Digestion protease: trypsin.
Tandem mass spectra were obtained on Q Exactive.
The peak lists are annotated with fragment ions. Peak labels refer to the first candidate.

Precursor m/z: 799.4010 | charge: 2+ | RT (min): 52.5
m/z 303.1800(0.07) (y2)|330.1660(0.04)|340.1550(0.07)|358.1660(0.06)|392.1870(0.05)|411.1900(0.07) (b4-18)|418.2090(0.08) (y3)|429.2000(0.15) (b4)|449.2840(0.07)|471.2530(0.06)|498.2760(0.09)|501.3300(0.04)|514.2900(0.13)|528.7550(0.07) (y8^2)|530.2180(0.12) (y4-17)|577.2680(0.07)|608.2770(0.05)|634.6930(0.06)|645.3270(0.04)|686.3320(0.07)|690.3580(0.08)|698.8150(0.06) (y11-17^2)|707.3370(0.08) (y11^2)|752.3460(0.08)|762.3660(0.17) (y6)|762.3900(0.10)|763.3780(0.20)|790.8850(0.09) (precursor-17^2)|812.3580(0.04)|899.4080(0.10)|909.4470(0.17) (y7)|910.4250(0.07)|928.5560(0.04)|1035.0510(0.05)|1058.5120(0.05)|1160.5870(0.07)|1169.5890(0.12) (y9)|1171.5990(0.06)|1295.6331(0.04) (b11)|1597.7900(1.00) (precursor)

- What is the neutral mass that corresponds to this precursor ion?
  1596.787 Da, where the mass equals 2 times (m/z − 1.00728).

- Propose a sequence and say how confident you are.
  {"AIEDLFFSKEDQR": "almost certain, 99%"}

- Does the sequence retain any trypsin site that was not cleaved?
  Missed sites: 1, after K9.